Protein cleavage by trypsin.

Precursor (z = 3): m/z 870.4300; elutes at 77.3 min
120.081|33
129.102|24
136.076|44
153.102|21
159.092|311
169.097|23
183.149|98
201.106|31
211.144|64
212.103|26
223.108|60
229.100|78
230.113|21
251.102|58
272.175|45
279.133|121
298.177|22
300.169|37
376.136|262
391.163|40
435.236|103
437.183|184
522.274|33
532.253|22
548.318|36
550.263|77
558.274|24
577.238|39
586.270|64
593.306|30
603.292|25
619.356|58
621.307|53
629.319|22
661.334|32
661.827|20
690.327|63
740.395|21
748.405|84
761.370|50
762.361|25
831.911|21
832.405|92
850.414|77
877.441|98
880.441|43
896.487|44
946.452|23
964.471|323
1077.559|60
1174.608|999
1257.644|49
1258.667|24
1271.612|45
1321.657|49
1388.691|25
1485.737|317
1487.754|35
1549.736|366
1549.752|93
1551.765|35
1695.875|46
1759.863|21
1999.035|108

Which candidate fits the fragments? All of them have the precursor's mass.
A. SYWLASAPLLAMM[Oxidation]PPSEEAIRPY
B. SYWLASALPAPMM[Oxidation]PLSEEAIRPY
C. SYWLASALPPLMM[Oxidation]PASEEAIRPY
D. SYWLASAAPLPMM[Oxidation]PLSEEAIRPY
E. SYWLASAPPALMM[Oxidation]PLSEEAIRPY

SYWLASAAPLPMM[Oxidation]PLSEEAIRPY, candidate D. Per candidate, the matched b and y ions number 11 for A, 16 for B, 12 for C, 20 for D and 15 for E.

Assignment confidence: near certain, 98%
Marked peaks:
- immonium Y, 136.076
- immonium W, 159.092
- internal AP, 169.097
- internal PL-CO, 183.149
- internal PM-CO, 201.106
- internal PL, 211.144
- internal ASA-H2O, 212.103
- a2, 223.108
- internal PM, 229.100
- internal ASA, 230.113
- b2, 251.102
- internal WL-CO, 272.175
- y2, 279.133
- internal PLS, 298.177
- internal WL, 300.169
- internal PMM[Oxidation], 376.136
- y3, 435.236
- b3, 437.183
- a4, 522.274
- b4-H2O, 532.253
- y4, 548.318
- b4, 550.263
- internal PLPMM[Oxidation], 586.270
- a5, 593.306
- b5-H2O, 603.292
- y5, 619.356
- b5, 621.307
- y11++, 661.334
- b6-H2O, 690.327
- y6, 748.405
- b7-H2O, 761.370
- y14++, 831.911
- b8-H2O, 832.405
- b8, 850.414
- y7, 877.441
- y15++, 880.441
- y8-H2O, 946.452
- y8, 964.471
- y9, 1077.559
- y10, 1174.608
- y11-CH4SO, 1257.644
- y11, 1321.657
- y12-CH4SO, 1388.691
- y13-CH4SO, 1485.737
- y13, 1549.736
- y15-CH4SO, 1695.875
- y15, 1759.863